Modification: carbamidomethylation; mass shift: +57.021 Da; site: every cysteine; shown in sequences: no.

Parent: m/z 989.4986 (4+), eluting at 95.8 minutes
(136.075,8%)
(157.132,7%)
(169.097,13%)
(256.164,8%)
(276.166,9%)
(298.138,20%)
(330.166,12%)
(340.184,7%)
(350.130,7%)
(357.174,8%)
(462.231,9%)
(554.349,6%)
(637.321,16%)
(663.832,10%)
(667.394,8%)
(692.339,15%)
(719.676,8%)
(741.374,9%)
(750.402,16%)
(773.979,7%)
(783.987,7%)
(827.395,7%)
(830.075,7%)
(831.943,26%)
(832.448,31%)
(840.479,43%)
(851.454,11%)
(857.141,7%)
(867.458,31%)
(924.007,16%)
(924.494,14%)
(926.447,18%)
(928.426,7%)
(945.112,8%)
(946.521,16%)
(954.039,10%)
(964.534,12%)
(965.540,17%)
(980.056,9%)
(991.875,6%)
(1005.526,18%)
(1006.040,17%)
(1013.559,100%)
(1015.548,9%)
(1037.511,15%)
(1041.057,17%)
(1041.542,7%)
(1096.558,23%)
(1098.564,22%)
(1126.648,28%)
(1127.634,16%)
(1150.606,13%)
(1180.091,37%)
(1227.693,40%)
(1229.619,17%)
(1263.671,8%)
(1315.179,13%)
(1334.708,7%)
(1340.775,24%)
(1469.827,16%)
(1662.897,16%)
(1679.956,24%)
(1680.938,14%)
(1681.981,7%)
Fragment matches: y(10) at 1096.56, y(15) at 1662.90, y(15)^2 at 831.94, y(16)^2 +A at 867.46, y(17)^2 +L at 924.01, y(18)^2 +Y at 1005.53, y(19)^2 +A at 1041.06, y(20)^2 +D at 1098.56, y(21)^2 +Y at 1180.09, y(22)^2 +V at 1229.62, b(3) +AIA at 256.16, b(9) at 827.40, b(10) +V at 926.45, a(2) at 157.13, int(TLD) at 330.17, int(YDA) at 350.13, int(ADAV) at 357.17, imm Y at 136.08, y(15)^2 isotope at 832.45
Suggested sequence: AIAANEADAVTLDAGLVYDAYLAPNNLKPVVAEFYGSK with an M+1 precursor
Reliability: probable, 90%
Mods: none; Calculated monoisotopic mass: 3953.0098 Da; Share of listed intensity explained: 32%; Bond coverage: 12 of 37; Protein match: Serotransferrin (TF, P02787); Residues: 70-107; Precursor neutral mass: 3953.965 Da (M+1 peak)

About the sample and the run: The analysed material came from Homo sapiens. The sample was digested using trypsin. Fragmented using HCD.